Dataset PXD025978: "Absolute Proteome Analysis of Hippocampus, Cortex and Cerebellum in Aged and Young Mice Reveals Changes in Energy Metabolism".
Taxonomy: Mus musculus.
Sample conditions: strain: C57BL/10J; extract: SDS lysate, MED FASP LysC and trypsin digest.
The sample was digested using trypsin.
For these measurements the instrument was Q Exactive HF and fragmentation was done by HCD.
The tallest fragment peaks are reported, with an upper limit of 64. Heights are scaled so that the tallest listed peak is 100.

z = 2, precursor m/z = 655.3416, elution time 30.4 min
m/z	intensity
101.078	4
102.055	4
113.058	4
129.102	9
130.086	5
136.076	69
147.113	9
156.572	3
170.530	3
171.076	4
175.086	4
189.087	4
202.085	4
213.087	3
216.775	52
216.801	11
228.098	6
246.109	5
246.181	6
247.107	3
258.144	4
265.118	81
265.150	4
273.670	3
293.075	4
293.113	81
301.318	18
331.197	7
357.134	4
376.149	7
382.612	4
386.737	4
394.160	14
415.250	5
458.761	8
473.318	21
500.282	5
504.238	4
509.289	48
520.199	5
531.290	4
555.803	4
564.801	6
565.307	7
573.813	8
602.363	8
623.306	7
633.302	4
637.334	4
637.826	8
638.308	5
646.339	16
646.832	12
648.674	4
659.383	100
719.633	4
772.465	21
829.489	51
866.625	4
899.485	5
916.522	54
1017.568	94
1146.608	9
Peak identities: 102.055: imm. E | 129.102: y1-H2O | 130.086: y1-NH3 | 136.076: imm. Y | 147.113: y1 | 171.076: int. TS-H2O | 189.087: int. TS | 228.098: int. TSG-H2O | 246.109: int. TSG | 246.181: y2 | 258.144: int. SGI | 265.118: a2 | 293.113: b2 | 376.149: b3-H2O | 386.737: y7^2+ | 394.160: b3 | 415.250: y8^2+ | 458.761: y9^2+ | 473.318: y4 | 500.282: y10-H2O^2+ | 509.289: y10^2+ | 520.199: b5-H2O | 564.801: y11-H2O^2+ | 565.307: y11-H2O^2+ iso1 | 573.813: y11^2+ | 602.363: y5 | 646.339: precursor-H2O^2+ | 646.832: precursor-NH3^2+ | 659.383: y6 | 772.465: y7 | 829.489: y8 | 899.485: y9-NH3 | 916.522: y9 | 1017.568: y10 | 1146.608: y11
Leading candidate: YETSGIGEARVK
Estimated confidence: near certain
Precursor error: +1.0 ppm
Share of listed intensity explained: 81%
Backbone bonds with an ion: 10 of 11
From protein: Syntaxin-binding protein 1 (Stxbp1, O08599)
Species: Mus musculus